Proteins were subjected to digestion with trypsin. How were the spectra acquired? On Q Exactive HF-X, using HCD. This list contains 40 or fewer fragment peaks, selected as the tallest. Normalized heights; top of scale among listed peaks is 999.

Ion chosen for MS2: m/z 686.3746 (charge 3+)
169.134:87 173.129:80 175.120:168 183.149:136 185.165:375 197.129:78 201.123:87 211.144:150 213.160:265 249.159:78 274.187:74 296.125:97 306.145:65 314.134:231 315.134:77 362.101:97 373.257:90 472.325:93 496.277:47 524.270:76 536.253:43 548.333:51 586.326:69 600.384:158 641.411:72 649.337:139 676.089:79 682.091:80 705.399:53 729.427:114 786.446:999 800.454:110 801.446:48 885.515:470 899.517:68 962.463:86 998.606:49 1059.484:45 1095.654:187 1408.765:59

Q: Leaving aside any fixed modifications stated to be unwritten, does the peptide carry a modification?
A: No.

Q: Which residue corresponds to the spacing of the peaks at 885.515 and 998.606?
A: The two peaks differ by 113.091; this matches leucine or isoleucine (L/I), residue mass 113.084.

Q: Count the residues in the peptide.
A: 19 residues.

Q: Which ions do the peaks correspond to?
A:
175.120,y1
274.187,y2
373.257,y3
472.325,y4
600.384,y5
729.427,y6
786.446,y7
885.515,y8
998.606,y9
1095.654,y10
548.333,y10(2+)
1408.765,y13
213.160,b2
649.337,b6
962.463,b9
185.165,a2
183.149,internal PL-28
211.144,internal PL
296.125,internal PTD-18
306.145,internal FTG
314.134,internal PTD
496.277,internal PLVGE
524.270,internal PTDPL

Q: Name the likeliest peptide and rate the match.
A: VIFTGMPTDPLVGEQVVVR
Certainty: 99%

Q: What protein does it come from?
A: Myotubularin-related protein 5 (Sbf1, Q6ZPE2), residues 936 to 954.